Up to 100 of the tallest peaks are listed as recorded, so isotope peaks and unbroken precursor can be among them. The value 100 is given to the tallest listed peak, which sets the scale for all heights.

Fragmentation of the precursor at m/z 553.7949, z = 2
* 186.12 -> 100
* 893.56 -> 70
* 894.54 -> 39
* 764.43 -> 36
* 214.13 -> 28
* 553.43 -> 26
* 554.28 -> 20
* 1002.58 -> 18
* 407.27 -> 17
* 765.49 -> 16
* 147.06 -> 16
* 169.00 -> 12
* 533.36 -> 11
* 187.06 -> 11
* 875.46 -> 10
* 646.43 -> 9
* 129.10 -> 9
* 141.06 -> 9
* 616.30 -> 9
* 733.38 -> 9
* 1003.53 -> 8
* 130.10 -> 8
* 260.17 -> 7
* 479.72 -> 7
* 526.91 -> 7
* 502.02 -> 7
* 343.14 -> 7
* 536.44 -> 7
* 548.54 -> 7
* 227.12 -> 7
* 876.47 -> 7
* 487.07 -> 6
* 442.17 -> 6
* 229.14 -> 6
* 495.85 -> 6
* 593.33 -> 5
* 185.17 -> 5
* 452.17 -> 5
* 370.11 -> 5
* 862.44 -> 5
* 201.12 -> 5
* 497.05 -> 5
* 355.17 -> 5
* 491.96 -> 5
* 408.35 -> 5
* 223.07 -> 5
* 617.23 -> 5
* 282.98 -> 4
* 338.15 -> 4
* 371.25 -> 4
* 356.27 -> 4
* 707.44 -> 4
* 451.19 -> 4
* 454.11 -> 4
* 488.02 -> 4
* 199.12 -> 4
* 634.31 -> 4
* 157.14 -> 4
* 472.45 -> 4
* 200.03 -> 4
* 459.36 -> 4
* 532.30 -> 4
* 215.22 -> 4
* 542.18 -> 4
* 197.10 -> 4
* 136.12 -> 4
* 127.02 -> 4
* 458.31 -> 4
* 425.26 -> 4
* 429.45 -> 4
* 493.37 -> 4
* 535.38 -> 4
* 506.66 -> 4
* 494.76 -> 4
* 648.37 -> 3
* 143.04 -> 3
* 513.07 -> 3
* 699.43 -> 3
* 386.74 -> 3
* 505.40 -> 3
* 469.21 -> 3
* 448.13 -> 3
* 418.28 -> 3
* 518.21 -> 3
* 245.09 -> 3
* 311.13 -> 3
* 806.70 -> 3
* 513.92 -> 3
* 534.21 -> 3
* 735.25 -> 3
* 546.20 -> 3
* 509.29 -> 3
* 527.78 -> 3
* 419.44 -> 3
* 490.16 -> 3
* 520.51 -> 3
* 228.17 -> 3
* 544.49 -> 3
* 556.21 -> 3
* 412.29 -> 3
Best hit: NVEGNSVFIK (0.99)
Modified residues: none
Mass error: -1.4 ppm
Explained intensity: 45%
Backbone bonds with an ion: 7 of 9
Species: Ruminiclostridium cellulolyticum
Precursor neutral mass: 1105.575 Da
Peaks accounted for:
y1	147.06
y2	260.17
y3	407.27
y5	593.33
y6	707.44
y7	764.43
y8	893.56
b2	214.13
b3	343.14
y1-H2O	129.10
y8-H2O	875.46
b2-NH3	197.10
a2	186.12
y3 M+1	408.35
y7 M+1	765.49
y8 M+1	894.54

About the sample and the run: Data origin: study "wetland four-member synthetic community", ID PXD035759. Conditions of this sample: organism: Ruminiclostridium cellulolyticum + Desulfovibrio vulgaris + Methanospirillum hungatei + Methanosaeta concilii; strain: H10 + Hildenborough + JF-1 + GP6; material: cells (quad-culture cell pellet); medium: modified VM medium with 10 g/L cellulose. The proteins were cleaved with trypsin. Tandem mass spectra were obtained on LTQ Orbitrap Elite by means of HCD fragmentation. Fragment masses are of low resolution, good to about 0.5 m/z.